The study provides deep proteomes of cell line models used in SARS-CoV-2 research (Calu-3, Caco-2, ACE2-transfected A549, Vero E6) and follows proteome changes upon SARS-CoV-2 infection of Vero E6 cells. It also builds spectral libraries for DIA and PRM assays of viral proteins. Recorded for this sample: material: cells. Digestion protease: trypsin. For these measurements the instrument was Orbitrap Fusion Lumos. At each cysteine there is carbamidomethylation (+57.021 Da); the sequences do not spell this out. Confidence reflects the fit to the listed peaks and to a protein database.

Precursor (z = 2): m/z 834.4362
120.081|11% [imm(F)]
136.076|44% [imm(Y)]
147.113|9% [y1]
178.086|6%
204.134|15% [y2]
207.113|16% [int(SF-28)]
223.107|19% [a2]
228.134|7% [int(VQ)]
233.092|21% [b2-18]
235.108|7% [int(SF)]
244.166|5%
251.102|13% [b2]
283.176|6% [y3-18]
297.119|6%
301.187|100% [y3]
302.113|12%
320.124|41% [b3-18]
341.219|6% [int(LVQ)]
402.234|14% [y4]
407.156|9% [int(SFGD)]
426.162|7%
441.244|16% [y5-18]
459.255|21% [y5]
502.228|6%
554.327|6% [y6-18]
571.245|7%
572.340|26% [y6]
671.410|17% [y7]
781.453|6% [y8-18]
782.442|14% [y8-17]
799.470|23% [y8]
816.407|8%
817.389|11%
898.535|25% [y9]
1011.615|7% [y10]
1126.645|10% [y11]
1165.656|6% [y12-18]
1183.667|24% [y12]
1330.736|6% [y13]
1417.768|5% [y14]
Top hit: YSSFGDLVQVLGTPGK
How sure: secure, 99%
Precursor error: +0.7 ppm
Bonds covered: 14 of 15
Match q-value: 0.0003
Order taken from the database: Y1-S2